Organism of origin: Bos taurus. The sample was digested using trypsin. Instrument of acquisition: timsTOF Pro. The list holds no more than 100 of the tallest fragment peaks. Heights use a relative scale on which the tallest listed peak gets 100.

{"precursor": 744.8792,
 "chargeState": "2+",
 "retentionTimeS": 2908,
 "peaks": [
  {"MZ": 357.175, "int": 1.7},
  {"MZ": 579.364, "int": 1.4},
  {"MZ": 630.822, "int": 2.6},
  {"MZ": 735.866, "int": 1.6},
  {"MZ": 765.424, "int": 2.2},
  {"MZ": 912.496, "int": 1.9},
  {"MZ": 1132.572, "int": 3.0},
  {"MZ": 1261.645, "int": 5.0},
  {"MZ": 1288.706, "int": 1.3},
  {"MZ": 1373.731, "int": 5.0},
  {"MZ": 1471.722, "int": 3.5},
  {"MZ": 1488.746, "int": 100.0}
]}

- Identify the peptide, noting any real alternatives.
  DLQGYFADRLYK (prob. 99%)

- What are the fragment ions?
  y4+ = 579.364; y6+ = 765.424; y7+ = 912.496; y9+ = 1132.572; y10++ = 630.822; y11+ = 1373.731; b3+ = 357.175; precursor-H2O++ = 735.866; precursor+ = 1488.746